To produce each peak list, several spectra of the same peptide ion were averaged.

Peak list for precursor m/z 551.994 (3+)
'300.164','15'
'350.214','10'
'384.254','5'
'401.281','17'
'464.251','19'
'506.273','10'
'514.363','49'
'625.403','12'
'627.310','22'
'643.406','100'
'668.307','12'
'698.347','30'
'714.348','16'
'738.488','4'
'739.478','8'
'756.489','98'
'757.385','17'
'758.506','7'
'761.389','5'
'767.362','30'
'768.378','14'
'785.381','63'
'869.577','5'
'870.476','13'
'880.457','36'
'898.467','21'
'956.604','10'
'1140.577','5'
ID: VLHNYASILELLLR (firm)
PTMs: none
Elemental formula: C77H128N20O20
Cleavages seen: 9 of 13
Explained peaks: 350.214 = b3 | 384.254 = y3-NH3 | 401.281 = y3 | 464.251 = b4 | 506.273 = b9²⁺ | 514.363 = y4 | 625.403 = y5-H2O | 627.310 = b5 | 643.406 = y5 | 698.347 = b6 | 738.488 = y6-H2O | 739.478 = y6-NH3 | 756.489 = y6 | 757.385 = a7 | 767.362 = b7-H2O | 768.378 = b7-NH3 | 785.381 = b7 | 869.577 = y7 | 870.476 = a8 | 880.457 = b8-H2O | 898.467 = b8 | 956.604 = y8 | 1140.577 = b10

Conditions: The sample is from Zea mays. MS/MS fragmentation: CID.